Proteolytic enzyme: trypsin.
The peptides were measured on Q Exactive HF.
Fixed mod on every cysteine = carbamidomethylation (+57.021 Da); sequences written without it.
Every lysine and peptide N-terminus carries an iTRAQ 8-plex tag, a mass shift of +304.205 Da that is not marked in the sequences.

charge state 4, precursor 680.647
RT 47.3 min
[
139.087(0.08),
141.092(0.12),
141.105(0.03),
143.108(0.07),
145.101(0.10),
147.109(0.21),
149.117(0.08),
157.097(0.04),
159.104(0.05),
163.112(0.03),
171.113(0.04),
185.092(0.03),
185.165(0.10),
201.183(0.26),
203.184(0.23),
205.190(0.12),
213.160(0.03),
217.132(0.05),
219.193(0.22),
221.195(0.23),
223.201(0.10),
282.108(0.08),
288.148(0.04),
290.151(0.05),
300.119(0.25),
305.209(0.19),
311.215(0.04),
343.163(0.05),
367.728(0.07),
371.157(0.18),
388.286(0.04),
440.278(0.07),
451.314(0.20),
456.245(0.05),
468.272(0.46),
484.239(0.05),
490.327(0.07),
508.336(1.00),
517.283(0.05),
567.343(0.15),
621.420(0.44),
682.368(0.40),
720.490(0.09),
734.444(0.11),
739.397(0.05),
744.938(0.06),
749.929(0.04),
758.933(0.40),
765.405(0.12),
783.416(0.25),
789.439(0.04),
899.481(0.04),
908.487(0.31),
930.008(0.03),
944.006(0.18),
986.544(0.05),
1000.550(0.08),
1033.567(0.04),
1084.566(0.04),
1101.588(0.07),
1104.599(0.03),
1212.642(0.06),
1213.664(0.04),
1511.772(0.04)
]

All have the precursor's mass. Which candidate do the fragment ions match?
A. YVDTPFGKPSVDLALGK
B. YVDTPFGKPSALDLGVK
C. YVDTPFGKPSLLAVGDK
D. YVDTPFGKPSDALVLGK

D, peptide YVDTPFGKPSDALVLGK. Compare the matched b and y ions: 10 for A, 9 for B, 7 for C and 14 for D.

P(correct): 0.99
Annotation: internal PS-CO at 157.097, internal LG at 171.113, internal PS at 185.092, internal LV-CO at 185.165, internal LV at 213.160, internal PSD-H2O at 282.108, internal PSD at 300.119, whole tag at 305.209, y3 2+ at 311.215, internal PSDA at 371.157, a1 at 440.278, y1 at 451.314, b1 at 468.272, internal PSDAL at 484.239, y2-H2O at 490.327, y2 at 508.336, b2 at 567.343, y3 at 621.420, b3 at 682.368, y4 at 720.490, internal PFGK at 734.444, b8-H2O 2+ at 749.929, b8 2+ at 758.933, b4-H2O at 765.405, b4 at 783.416, b11-H2O 2+ at 899.481, b11 2+ at 908.487, b12 2+ at 944.006, b13 2+ at 1000.550, b7 at 1084.566